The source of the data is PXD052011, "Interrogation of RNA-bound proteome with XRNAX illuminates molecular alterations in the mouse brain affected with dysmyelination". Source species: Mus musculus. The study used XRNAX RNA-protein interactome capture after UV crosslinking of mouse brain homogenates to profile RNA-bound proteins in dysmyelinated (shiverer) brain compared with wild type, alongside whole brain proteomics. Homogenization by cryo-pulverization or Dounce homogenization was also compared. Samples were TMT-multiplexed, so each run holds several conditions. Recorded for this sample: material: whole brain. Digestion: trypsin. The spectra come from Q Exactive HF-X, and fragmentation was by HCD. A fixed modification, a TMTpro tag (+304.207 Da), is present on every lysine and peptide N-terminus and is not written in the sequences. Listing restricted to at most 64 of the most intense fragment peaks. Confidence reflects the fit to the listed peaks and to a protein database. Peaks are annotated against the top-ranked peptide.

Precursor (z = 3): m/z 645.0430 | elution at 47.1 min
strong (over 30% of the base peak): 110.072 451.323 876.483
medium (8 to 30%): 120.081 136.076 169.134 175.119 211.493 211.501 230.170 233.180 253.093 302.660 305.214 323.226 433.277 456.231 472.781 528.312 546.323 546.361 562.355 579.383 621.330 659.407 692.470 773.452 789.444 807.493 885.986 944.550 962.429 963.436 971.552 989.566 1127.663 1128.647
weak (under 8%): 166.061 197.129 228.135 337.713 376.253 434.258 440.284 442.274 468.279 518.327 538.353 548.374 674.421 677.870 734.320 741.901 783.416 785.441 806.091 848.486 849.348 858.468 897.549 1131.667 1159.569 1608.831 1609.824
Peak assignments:
451.32	y1+ +K
579.38	y2+ +Q
692.47	y3+ +L
807.49	y4+ +D
944.55	y5+ +H
472.78	y5++
433.28	b1+ +Q
546.36	b2+ +L
674.42	b3+ +Q
789.44	b4+ +D
876.48	b5+ +S
989.57	b6+ +L
621.33	b8++ +HD
677.87	b9++ +L
741.90	b10++ +Q
562.36	y2-NH3+
858.47	b5-H2O+
971.55	b6-H2O+
848.49	a5+
253.09	HD internal
110.07	Imm-H
Rank 1: QLQDSLHDLQK (prob. 99%)
Molecular formula: C72[13C]14H143N19[15N]4O26; Theoretical neutral mass: 1932.0926 Da; Error: +7.5 ppm; Protein: Ankycorbin (Rai14, Q9EP71); Protein positions: 434-444; Precursor neutral mass: 1932.107 Da